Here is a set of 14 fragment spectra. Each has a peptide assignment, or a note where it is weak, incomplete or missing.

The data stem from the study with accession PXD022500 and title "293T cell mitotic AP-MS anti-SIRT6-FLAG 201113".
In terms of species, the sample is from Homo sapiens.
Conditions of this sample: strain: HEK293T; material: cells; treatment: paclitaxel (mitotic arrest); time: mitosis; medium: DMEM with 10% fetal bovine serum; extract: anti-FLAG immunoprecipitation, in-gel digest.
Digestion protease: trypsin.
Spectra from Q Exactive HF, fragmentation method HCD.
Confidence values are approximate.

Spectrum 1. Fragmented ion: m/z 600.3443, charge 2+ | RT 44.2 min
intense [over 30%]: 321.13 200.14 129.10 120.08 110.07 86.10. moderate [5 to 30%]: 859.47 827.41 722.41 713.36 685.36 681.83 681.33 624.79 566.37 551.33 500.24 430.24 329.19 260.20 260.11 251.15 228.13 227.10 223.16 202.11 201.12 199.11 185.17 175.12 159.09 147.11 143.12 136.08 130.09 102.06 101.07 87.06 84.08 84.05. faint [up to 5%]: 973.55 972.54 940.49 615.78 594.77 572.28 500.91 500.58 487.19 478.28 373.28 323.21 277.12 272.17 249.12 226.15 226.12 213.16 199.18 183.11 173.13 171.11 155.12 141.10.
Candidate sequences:
#1 [Carbamidomethyl]-GLLHSFDLLK (tentative)
What each peak is: 147.11 [y1] | 260.20 [y2] | 373.28 [y3] | 722.41 [y6] | 859.47 [y7] | 430.24 [y7++] | 228.13 [b2] | 478.28 [b4] | 827.41 [b7] | 940.49 [b8] | 129.10 [y1-H2O] | 130.09 [y1-NH3] | 323.21 [b3-H2O] | 87.06 [a1] | 200.14 [a2] | 223.16 [internal-LH-CO] | 251.15 [internal-LH] | 487.19 [internal-HSFD] | 84.08 [immonium K-NH3] | 86.10 [immonium L/I] | 110.07 [immonium H] | 120.08 [immonium F]

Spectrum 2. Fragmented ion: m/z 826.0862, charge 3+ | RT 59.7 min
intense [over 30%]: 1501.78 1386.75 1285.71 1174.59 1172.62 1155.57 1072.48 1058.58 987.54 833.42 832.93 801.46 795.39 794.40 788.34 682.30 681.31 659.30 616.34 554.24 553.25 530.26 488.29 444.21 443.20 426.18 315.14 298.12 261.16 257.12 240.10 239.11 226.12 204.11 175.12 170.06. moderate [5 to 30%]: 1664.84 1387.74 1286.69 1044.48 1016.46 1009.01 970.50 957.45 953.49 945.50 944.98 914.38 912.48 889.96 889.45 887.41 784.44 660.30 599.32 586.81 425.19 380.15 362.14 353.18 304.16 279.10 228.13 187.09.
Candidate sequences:
#1 QQWQQLYDTLNAWK[Carbamidomethyl]QNLNK (fairly confident)
What each peak is: 261.16 [y2] | 488.29 [y4] | 616.34 [y5] | 801.46 [y6] | 987.54 [y7] | 1058.58 [y8] | 1172.62 [y9] | 586.81 [y9++] | 1285.71 [y10] | 1386.75 [y11] | 1501.78 [y12] | 1664.84 [y13] | 832.93 [y13++] | 953.49 [y15++] | 1174.59 [y18++] | 257.12 [b2] | 443.20 [b3] | 599.32 [y5-NH3] | 784.44 [y6-NH3] | 970.50 [y7-NH3] | 944.98 [y15-NH3++] | 1009.01 [y16-NH3++] | 239.11 [b2-H2O] | 240.10 [b2-NH3] | 425.19 [b3-H2O] | 426.18 [b3-NH3] | 553.25 [b4-H2O] | 554.24 [b4-NH3] | 681.31 [b5-H2O] | 682.30 [b5-NH3] | 794.40 [b6-H2O] | 957.45 [b7-H2O] | 1072.48 [b8-H2O] | 228.13 [internal-LN] | 279.10 [internal-YD] | 315.14 [internal-QW] | 362.14 [internal-YDT-H2O] | 380.15 [internal-YDT] | 833.42 [y13++ isotope]

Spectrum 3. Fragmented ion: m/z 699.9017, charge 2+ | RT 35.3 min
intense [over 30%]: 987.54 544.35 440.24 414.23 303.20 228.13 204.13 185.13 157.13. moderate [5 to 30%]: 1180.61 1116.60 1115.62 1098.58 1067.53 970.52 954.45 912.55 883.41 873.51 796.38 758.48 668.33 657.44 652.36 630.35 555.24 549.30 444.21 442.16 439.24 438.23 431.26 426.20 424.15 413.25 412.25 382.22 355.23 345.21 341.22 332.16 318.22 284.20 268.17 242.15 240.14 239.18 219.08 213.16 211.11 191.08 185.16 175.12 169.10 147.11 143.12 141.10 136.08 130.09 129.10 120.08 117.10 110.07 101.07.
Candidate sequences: none found

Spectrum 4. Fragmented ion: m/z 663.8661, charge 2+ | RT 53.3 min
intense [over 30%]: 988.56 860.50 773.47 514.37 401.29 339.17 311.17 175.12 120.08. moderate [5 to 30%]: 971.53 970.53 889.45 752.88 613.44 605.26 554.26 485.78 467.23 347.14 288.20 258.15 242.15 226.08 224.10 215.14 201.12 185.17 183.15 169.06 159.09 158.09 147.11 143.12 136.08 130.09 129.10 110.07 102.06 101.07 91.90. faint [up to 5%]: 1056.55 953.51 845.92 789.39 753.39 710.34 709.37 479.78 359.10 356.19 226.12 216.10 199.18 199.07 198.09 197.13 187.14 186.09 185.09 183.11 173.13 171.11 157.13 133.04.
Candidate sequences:
#1 AN[Ammonia-loss]GLQSC[Carbamidomethyl]VIIIR (leaning)
What each peak is: 175.12 [y1] | 288.20 [y2] | 401.29 [y3] | 514.37 [y4] | 613.44 [y5] | 773.47 [y6] | 860.50 [y7] | 988.56 [y8] | 169.06 [b2] | 226.08 [b3] | 339.17 [b4] | 467.23 [b5] | 554.26 [b6] | 158.09 [y1-NH3] | 971.53 [y8-NH3] | 485.78 [y8-H2O++] | 198.09 [a3] | 311.17 [a4] | 143.12 [internal-GL-CO] | 171.11 [internal-GL] | 216.10 [internal-QS] | 242.15 [internal-LQ] | 347.14 [internal-SC[Carbamidomethyl]V] | 101.07 [immonium Q] | 133.04 [immonium C(cam)]

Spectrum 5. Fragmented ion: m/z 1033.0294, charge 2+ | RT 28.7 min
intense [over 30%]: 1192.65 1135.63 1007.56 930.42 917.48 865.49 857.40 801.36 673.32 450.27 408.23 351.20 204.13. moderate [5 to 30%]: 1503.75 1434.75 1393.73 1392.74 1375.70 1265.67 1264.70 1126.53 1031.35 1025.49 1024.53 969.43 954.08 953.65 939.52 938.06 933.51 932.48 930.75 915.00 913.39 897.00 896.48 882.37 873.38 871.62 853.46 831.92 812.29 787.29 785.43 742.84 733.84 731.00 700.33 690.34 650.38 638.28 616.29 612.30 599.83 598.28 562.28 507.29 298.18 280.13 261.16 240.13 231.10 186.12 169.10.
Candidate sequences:
#1 TEEK[Carbamidomethyl]QQEPVTSTSLVFGK (leaning)
What each peak is: 204.13 [y2] | 351.20 [y3] | 450.27 [y4] | 650.38 [y6] | 939.52 [y9] | 1135.63 [y11] | 1264.70 [y12] | 1392.74 [y13] | 853.46 [y15++] | 231.10 [b2] | 673.32 [b5] | 801.36 [b6] | 930.42 [b7] | 1126.53 [b9] | 186.12 [y2-H2O] | 1375.70 [y13-NH3] | 1503.75 [y14-NH3] | 913.39 [b7-NH3] | 742.84 [b13-H2O++] | 1024.53 [precursor-NH3++] | 298.18 [internal-PVT]

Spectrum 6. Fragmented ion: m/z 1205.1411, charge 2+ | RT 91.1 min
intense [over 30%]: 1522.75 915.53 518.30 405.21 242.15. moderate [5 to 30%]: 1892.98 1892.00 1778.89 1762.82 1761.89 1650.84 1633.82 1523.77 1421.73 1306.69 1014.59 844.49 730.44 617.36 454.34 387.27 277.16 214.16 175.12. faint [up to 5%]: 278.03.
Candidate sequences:
#1 [Carbamidomethyl]-LAYLLQQTDEYVANLTELVR (leaning)
What each peak is: 175.12 [y1] | 387.27 [y3] | 617.36 [y5] | 730.44 [y6] | 844.49 [y7] | 915.53 [y8] | 1014.59 [y9] | 1306.69 [y11] | 1421.73 [y12] | 1522.75 [y13] | 1650.84 [y14] | 1778.89 [y15] | 1892.00 [y16] | 242.15 [b2] | 405.21 [b3] | 518.30 [b4] | 1633.82 [y14-NH3] | 1761.89 [y15-NH3] | 214.16 [a2] | 277.16 [internal-YL]

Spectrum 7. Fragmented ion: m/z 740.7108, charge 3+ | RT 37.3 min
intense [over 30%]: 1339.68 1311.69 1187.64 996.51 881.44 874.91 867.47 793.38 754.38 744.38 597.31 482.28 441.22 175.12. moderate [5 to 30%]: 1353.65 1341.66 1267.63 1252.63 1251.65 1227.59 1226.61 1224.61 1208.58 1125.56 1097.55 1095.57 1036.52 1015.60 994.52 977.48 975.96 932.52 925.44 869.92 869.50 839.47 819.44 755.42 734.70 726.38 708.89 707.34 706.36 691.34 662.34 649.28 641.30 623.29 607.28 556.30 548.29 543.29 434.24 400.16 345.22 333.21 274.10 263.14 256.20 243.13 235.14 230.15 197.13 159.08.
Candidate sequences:
#1 RPE[Carbamidomethyl]NSLLEETLHFDHAVR (doubtful)
#2 [Carbamidomethyl]-RPENSLLEETLHFDHAVR (doubtful)
These differ only in where the modification sits.
What each peak is for the leading candidate: 175.12 [y1] | 345.22 [y3] | 482.28 [y4] | 597.31 [y5] | 744.38 [y6] | 881.44 [y7] | 441.22 [y7++] | 994.52 [y8] | 1095.57 [y9] | 548.29 [y9++] | 1224.61 [y10] | 1353.65 [y11] | 641.30 [b5] | 754.38 [b6] | 867.47 [b7] | 434.24 [b7++] | 996.51 [b8] | 1125.56 [b9] | 1226.61 [b10] | 1339.68 [b11] | 869.92 [b14++] | 977.48 [y8-NH3] | 623.29 [b5-H2O] | 1208.58 [b10-H2O] | 839.47 [a7] | 1097.55 [a9] | 1311.69 [a11] | 734.70 [precursor-H2O+++] | 243.13 [internal-LE] | 400.16 [internal-HFD]

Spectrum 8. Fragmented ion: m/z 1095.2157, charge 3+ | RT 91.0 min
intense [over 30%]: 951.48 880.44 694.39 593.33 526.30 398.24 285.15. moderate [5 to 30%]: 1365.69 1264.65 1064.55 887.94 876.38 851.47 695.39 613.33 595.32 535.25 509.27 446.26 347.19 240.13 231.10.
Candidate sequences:
#1 [Carbamidomethyl]-LNLQSVTEQSSLDDFLATAELAGTEFVAEK (tentative)
What each peak is: 347.19 [y3] | 446.26 [y4] | 593.33 [y5] | 880.44 [y8] | 951.48 [y9] | 1064.55 [y10] | 1264.65 [y12] | 1365.69 [y13] | 285.15 [b2] | 398.24 [b3] | 526.30 [b4] | 613.33 [b5] | 509.27 [b4-NH3] | 595.32 [b5-H2O] | 694.39 [b6-H2O] | 231.10 [internal-TE]

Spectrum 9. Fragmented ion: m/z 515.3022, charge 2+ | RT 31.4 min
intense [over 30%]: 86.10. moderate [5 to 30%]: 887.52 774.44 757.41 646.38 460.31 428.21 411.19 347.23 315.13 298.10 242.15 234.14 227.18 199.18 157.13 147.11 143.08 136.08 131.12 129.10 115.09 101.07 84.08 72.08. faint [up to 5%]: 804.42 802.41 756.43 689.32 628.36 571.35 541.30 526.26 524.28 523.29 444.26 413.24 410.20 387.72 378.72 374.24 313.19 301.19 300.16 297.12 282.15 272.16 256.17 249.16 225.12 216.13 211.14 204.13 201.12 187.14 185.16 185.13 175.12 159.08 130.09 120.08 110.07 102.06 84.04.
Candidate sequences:
#1 AALQE[Carbamidomethyl]LLSK (fairly confident)
What each peak is: 147.11 [y1] | 234.14 [y2] | 347.23 [y3] | 460.31 [y4] | 646.38 [y5] | 774.44 [y6] | 387.72 [y6++] | 887.52 [y7] | 444.26 [y7++] | 143.08 [b2] | 256.17 [b3] | 129.10 [y1-H2O] | 130.09 [y1-NH3] | 216.13 [y2-H2O] | 756.43 [y6-H2O] | 757.41 [y6-NH3] | 378.72 [y6-H2O++] | 115.09 [a2] | 157.13 [internal-AL-CO] | 185.13 [internal-AL] | 199.18 [internal-LL-CO] | 201.12 [internal-LS] | 227.18 [internal-LL] | 242.15 [internal-LQ] | 272.16 [internal-E[Carbamidomethyl]L-CO] | 282.15 [internal-E[Carbamidomethyl]L-H2O] | 297.12 [internal-QE[Carbamidomethyl]-H2O] | 300.16 [internal-E[Carbamidomethyl]L] | 313.19 [internal-ALQ] | 315.13 [internal-QE[Carbamidomethyl]] | 410.20 [internal-LQE[Carbamidomethyl]-H2O] | 413.24 [internal-E[Carbamidomethyl]LL] | 428.21 [internal-LQE[Carbamidomethyl]] | 541.30 [internal-LQE[Carbamidomethyl]L] | 84.04 [immonium Q-NH3] | 84.08 [immonium K-NH3] | 86.10 [immonium L/I] | 101.07 [immonium Q]

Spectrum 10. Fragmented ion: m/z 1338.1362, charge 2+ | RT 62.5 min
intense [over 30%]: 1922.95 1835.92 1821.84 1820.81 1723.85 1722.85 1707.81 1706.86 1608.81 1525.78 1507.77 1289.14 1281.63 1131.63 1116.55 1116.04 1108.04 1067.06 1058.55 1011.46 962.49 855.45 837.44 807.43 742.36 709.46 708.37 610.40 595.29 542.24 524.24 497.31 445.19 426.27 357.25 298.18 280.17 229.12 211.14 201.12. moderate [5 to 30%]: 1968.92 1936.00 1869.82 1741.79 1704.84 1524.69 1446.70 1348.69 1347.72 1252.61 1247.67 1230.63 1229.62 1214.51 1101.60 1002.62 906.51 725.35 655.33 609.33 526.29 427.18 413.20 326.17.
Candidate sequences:
#1 DITDPLSLNTC[Carbamidomethyl]TDEGHVVLAS[Phospho]PLK (confident)
What each peak is: 357.25 [y3] | 524.24 [y4] | 595.29 [y5] | 708.37 [y6] | 807.43 [y7] | 906.51 [y8] | 1229.62 [y11] | 1820.81 [y16] | 1116.04 [y20++] | 229.12 [b2] | 445.19 [b4] | 542.24 [b5] | 655.33 [b6] | 742.36 [b7] | 855.45 [b8] | 426.27 [y4-H3PO4] | 497.31 [y5-H3PO4] | 610.40 [y6-H3PO4] | 709.46 [y7-H3PO4] | 1002.62 [y10-H3PO4] | 1131.63 [y11-H3PO4] | 1347.72 [y13-H3PO4] | 1507.77 [y14-H3PO4] | 1608.81 [y15-H3PO4] | 1722.85 [y16-H3PO4] | 1835.92 [y17-H3PO4] | 1922.95 [y18-H3PO4] | 1067.06 [y20-H3PO4++] | 427.18 [b4-H2O] | 837.44 [b8-H2O] | 201.12 [a2] | 1289.14 [precursor-H3PO4++] | 211.14 [internal-PL] | 280.17 [internal-PLS-H2O] | 298.18 [internal-PLS] | 326.17 [internal-DPL] | 413.20 [internal-DPLS] | 1116.55 [y20++ isotope] | 1230.63 [y11 isotope] | 1723.85 [y16-H3PO4 isotope]

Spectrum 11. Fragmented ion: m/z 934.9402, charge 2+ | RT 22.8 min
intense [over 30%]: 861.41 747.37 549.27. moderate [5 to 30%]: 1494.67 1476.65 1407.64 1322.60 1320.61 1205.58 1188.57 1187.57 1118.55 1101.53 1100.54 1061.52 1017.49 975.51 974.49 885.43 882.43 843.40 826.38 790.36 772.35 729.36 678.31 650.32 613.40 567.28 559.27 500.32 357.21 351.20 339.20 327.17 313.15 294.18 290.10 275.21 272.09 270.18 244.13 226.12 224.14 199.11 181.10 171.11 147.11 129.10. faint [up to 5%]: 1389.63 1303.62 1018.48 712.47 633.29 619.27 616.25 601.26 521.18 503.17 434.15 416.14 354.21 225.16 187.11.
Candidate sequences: no reliable match

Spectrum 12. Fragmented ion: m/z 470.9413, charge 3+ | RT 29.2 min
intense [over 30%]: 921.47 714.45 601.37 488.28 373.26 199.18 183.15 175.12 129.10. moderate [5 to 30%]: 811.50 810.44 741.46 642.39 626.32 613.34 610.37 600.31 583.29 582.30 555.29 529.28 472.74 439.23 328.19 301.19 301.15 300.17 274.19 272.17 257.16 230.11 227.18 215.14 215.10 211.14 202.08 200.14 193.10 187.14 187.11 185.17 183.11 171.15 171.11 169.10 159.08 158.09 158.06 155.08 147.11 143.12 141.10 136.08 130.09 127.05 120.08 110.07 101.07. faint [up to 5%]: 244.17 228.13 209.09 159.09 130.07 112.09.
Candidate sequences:
#1 [Carbamidomethyl]-NKTGAAPIIDVVR (tentative)
#2 NK[Carbamidomethyl]TGAAPIIDVVR (doubtful)
These differ only in where the modification sits.
What each peak is for the leading candidate: 175.12 [y1] | 274.19 [y2] | 373.26 [y3] | 488.28 [y4] | 601.37 [y5] | 301.19 [y5++] | 714.45 [y6] | 811.50 [y7] | 300.17 [b2] | 529.28 [b5] | 600.31 [b6] | 810.44 [b8] | 158.09 [y1-NH3] | 257.16 [y2-NH3] | 582.30 [b6-H2O] | 583.29 [b6-NH3] | 272.17 [a2] | 141.10 [internal-AP-CO] | 159.08 [internal-TG] | 169.10 [internal-AP] | 183.15 [internal-PI-CO] | 187.11 [internal-DV-CO] | 199.18 [internal-II-CO] | 211.14 [internal-PI] | 215.10 [internal-DV] | 227.18 [internal-II] | 230.11 [internal-TGA] | 301.15 [internal-TGAA] | 328.19 [internal-IDV] | 112.09 [immonium R-NH3]

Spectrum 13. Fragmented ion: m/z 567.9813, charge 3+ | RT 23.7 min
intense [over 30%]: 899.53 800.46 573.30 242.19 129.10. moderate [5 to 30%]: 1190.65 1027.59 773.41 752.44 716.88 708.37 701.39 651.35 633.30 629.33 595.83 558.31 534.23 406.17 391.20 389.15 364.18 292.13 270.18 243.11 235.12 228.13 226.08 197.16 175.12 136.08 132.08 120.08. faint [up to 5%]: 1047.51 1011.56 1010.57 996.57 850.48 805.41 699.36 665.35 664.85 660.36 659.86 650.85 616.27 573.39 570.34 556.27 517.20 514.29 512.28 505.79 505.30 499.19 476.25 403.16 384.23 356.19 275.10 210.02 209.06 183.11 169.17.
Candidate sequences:
#1 [Carbamidomethyl]-VINQYQVVKPTAER (fairly confident)
What each peak is: 175.12 [y1] | 476.25 [y4] | 573.30 [y5] | 701.39 [y6] | 800.46 [y7] | 899.53 [y8] | 1027.59 [y9] | 514.29 [y9++] | 1190.65 [y10] | 595.83 [y10++] | 659.86 [y11++] | 716.88 [y12++] | 773.41 [y13++] | 270.18 [b2] | 384.23 [b3] | 512.28 [b4] | 556.27 [y5-NH3] | 505.30 [y9-H2O++] | 505.79 [y9-NH3++] | 650.85 [y11-H2O++] | 651.35 [y11-NH3++] | 708.37 [y12-NH3++] | 129.10 [a1] | 242.19 [a2] | 228.13 [internal-IN] | 243.11 [internal-NQ] | 292.13 [internal-QY] | 356.19 [internal-INQ] | 391.20 [internal-YQV] | 406.17 [internal-NQY] | 534.23 [internal-NQYQ] | 136.08 [immonium Y] | 660.36 [y11++ isotope]

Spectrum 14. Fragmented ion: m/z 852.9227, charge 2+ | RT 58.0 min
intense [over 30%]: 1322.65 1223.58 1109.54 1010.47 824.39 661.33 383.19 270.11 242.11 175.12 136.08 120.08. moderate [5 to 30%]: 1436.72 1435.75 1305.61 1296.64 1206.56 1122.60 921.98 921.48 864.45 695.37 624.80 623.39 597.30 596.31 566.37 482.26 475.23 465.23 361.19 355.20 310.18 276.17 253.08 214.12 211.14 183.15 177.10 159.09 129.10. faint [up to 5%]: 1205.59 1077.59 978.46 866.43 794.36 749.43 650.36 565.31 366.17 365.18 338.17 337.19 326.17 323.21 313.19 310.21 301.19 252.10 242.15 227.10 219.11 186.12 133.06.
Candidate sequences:
#1 [Carbamidomethyl]-DPIVNVWYSVNGER (tentative)
#2 D[Carbamidomethyl]PIVNVWYSVNGER (doubtful)
These differ only in where the modification sits.
What each peak is for the leading candidate: 175.12 [y1] | 361.19 [y3] | 475.23 [y4] | 661.33 [y6] | 824.39 [y7] | 1010.47 [y8] | 1109.54 [y9] | 1223.58 [y10] | 1322.65 [y11] | 1435.75 [y12] | 270.11 [b2] | 383.19 [b3] | 482.26 [b4] | 596.31 [b5] | 695.37 [b6] | 1206.56 [y10-NH3] | 1305.61 [y11-NH3] | 252.10 [b2-H2O] | 365.18 [b3-H2O] | 242.11 [a2] | 355.20 [a3] | 183.15 [internal-PI-CO] | 186.12 [internal-VN-CO] | 211.14 [internal-PI] | 214.12 [internal-VN] | 310.21 [internal-PIV] | 313.19 [internal-VNV] | 136.08 [immonium Y] | 159.09 [immonium W]